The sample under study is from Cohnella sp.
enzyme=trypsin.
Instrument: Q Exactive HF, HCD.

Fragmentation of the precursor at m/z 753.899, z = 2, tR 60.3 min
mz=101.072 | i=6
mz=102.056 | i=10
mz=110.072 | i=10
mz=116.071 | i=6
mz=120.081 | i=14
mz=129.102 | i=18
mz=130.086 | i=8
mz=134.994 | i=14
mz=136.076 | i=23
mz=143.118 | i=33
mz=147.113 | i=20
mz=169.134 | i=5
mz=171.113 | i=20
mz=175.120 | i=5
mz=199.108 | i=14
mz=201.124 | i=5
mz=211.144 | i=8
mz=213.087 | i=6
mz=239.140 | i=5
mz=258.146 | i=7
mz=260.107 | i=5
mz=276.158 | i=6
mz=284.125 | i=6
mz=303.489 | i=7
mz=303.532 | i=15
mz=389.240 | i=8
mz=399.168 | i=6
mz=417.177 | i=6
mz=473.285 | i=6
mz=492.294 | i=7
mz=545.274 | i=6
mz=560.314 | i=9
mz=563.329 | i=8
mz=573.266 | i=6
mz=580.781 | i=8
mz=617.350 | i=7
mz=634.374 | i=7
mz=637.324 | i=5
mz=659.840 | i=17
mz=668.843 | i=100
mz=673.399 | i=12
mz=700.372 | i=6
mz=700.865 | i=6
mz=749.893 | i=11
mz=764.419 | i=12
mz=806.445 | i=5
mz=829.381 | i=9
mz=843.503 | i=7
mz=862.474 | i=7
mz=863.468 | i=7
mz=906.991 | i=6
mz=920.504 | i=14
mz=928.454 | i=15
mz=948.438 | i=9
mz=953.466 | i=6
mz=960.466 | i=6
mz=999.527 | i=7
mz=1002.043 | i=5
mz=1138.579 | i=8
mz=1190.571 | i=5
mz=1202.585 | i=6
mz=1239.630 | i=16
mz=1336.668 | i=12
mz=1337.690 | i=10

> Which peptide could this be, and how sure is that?
1) AVPTW(diox)GVFLDLEK | 90%

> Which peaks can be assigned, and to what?
imm E at 102.06 | imm F at 120.08 | y1-H2O at 129.10 | y1-NH3 at 130.09 | a2 at 143.12 | y1 at 147.11 | b2 at 171.11 | int PT at 199.11 | y2-H2O at 258.15 | y2 at 276.16 | y3 at 389.24 | int PTW(diox)-H2O at 399.17 | int PTW(diox) at 417.18 | int PTW(diox)GV at 573.27 | y5 at 617.35 | y11-H2O^2 at 659.84 | y11^2 at 668.84 | y6 at 764.42 | y8 at 920.50 | y9 at 1138.58 | y10 at 1239.63 | y11 at 1336.67

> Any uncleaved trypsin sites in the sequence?
Missed sites: 0.

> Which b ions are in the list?
b2.

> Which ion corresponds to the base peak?
The peak at m/z 668.843 belongs to y11^2, i.e. the last 11 residues (PTWGVFLDLEK), charge 2+.

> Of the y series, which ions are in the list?
y1, y2, y3, y5, y6, y8, y9, y10 and y11.